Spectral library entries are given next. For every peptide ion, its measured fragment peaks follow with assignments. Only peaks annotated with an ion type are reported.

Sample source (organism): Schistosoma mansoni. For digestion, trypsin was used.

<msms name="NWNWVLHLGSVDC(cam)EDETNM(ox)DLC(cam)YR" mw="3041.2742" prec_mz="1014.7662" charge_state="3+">
<m_z>245.076 251.150 273.134 284.103 301.130 338.183 415.173 498.213 611.296 726.321 809.358 873.360 923.399 987.399 1024.450 1063.545 1088.444 1153.490 1217.487 1332.522 1979.714</m_z>
<relInt>16 11 97 31 100 39 25 71 93 20 16 17 20 39 49 15 42 22 27 19 21</relInt>
<annotation>"int ED" "int LH" "a2" "b2-NH3" "b2" "y2" "b3" "y3" "y4" "y5" "y6-CH4SO" "y6" "y7-CH4SO" "y7" "y8-CH4SO" "b8" "y8" "y9-CH4SO" "y9" "y10" "y16"</annotation>
</msms>
Chance of being right: 0.99